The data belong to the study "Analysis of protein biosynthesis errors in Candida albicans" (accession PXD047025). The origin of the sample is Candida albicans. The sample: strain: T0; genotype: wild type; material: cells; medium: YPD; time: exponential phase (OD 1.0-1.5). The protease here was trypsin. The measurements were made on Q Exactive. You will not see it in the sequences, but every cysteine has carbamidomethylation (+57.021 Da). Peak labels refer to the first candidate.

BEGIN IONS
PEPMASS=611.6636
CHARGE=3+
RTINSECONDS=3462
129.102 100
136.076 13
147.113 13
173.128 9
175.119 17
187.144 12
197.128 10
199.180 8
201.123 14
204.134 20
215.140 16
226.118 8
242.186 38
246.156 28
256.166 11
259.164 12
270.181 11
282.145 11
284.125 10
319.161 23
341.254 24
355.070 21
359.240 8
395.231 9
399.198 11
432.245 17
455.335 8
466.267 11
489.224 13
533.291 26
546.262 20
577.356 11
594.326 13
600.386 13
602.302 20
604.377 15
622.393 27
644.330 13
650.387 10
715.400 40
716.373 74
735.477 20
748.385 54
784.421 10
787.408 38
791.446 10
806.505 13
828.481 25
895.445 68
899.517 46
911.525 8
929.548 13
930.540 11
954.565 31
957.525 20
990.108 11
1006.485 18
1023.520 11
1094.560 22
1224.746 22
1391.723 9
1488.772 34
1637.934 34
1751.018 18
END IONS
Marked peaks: y1 (175.119); y2 (246.156); y5 (546.262); y7 (716.373); y8 (787.408); b4 (489.224); b5 (602.302); b6 (715.400); b7 (828.481); b8 (899.517)
Possible identities:
#1 VDHHILLAFAGLNADAR (99%)
Modifications: none; Theoretical neutral mass: 1831.9693 Da; Bonds covered: 10 of 16; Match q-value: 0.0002; Protein match: Proteasome subunit alpha type (PRE6, A0A1D8PSS4); Position in protein: 67-83; Protein's organism: Candida albicans; Neutral mass: 1831.969 Da; Stretches of unproven order: V1-H4, G11-L12, N13-D15